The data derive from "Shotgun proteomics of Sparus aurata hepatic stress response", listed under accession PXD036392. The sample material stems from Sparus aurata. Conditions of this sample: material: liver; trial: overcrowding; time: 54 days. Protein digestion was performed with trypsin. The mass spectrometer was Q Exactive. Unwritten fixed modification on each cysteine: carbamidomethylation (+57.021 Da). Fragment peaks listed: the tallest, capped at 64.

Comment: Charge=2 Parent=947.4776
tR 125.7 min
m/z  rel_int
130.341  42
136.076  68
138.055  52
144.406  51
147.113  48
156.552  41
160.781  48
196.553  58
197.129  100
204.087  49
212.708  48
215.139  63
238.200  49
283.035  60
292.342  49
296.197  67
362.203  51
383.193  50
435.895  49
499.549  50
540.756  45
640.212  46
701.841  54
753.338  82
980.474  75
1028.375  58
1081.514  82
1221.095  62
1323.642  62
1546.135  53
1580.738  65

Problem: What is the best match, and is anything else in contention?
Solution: LTVADALETVQFEDSQK
Match confidence: 0.99

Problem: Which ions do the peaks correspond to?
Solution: 147.113 -> y1 | 197.129 -> b2-H2O | 215.139 -> b2 | 296.197 -> b3-H2O | 362.203 -> y3 | 753.338 -> y6 | 980.474 -> y8 | 1081.514 -> y9 | 1323.642 -> y11 | 1580.738 -> y14

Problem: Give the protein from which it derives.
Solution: cAMP-dependent protein kinase type I-alpha regulatory subunit (PRKAR1A, A0A671UCD8), residues 264 to 280.

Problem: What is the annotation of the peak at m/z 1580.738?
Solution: The peak at m/z 1580.738 is the ion y14, which here means the last 14 residues (ADALETVQFEDSQK), charge 1+.

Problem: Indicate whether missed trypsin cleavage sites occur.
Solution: None present.

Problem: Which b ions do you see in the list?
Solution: b2.